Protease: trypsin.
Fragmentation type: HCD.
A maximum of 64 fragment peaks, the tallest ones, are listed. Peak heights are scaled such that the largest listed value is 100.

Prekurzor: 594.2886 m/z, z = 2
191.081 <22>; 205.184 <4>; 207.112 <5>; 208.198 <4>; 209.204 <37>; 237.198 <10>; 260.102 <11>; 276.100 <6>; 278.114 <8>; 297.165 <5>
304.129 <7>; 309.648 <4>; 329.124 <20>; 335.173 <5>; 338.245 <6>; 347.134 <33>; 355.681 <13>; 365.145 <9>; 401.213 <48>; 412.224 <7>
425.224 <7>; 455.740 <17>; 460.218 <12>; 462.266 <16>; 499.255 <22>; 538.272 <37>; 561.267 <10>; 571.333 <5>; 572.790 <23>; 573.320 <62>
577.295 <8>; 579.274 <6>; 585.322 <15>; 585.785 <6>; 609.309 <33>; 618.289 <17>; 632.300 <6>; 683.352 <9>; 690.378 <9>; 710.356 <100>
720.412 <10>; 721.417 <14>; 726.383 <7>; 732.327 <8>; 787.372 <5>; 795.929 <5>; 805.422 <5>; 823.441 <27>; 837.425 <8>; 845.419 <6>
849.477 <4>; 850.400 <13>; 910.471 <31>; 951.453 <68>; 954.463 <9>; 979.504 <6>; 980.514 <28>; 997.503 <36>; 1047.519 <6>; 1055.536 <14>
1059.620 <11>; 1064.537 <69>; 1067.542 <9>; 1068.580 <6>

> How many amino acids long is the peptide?
Residues: 10.

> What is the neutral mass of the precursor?
1186.563 Da. Working: subtract the proton mass 1.00728 from the m/z, then multiply by 2.

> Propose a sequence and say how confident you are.
(+43.01)-FSSITAHPER
Chance of being right: 90%

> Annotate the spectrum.
191.08 [b1]; 260.10 [b2-H2O]; 278.11 [b2]; 347.13 [b3-H2O]; 355.68 [y6 2+]; 365.15 [b3]; 401.21 [y3]; 412.22 [y7 2+]; 455.74 [y8 2+]; 460.22 [b4-H2O]; 499.26 [y9 2+]; 538.27 [y4]; 561.27 [b5-H2O]; 579.27 [b5]; 585.79 [prec-NH3 2+]; 609.31 [y5]; 632.30 [b6-H2O]; 710.36 [y6]; 787.37 [b7]; 805.42 [y7-H2O]; 823.44 [y7]; 910.47 [y8]; 997.50 [y9]

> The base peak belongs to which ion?
The ion observed at m/z 710.356 is y6. It represents the last 6 residues (TAHPER), charge 1+.

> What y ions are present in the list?
y3, y4, y5, y6, y7, y8 and y9.

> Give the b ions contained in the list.
b1, b2, b3, b5 and b7.

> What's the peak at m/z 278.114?
m/z 278.114 is assigned as b2, that is, the first 2 residues (FS), charge 1+.